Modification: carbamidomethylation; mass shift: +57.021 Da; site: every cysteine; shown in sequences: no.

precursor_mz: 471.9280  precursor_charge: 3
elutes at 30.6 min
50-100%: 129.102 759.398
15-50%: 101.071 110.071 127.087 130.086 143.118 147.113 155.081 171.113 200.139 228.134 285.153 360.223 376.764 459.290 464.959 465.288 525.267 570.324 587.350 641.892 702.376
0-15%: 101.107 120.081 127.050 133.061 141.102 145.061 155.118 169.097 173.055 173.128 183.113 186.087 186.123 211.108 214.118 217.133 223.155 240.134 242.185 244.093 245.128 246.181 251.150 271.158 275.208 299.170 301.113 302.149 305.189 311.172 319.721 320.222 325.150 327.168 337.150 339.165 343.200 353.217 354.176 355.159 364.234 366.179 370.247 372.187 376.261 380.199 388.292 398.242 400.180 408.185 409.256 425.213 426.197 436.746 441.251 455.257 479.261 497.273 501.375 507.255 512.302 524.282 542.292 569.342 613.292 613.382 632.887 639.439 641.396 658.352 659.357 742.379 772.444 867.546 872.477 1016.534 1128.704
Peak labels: y1 +K 147.113 | y2 +V 246.181 | y3 +N 360.223 | y4 +V 459.290 | y5 +Q 587.350 | y6 +D 702.376 | y7 +G 759.398 | y7(2+) 380.199 | y8 +L 872.477 | y8(2+) 436.746 | y10 +GS 1016.534 | b2 +VA 171.113 | b3 +N 285.153 | b4 +L 398.242 | b5 +G 455.257 | b6 +S 542.292 | y1-H2O 129.102 | y1-NH3 130.086 | y3-NH3 343.200 | y5-NH3 570.324 | b6-H2O 524.282 | b6-NH3 525.267 | a2 143.118 | a4 370.247 | internal ANL 299.170 | internal GDQ 301.113 | internal NLGS 372.187 | internal GDQV 400.180 | immonium Q 101.071 | immonium K 101.107
Shortlist:
1) VANLGSLGDQVNVK: 99%
Chemical formula: C60H104N18O21; Theoretical neutral mass: 1412.7623 Da; Precursor mass error: -0.1 ppm; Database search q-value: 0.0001; Measured neutral mass: 1412.762 Da; Order not shown by the fragments: V1-A2

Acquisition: The sample: method: data-dependent acquisition. Digestion: trypsin. Method used for fragmentation: HCD.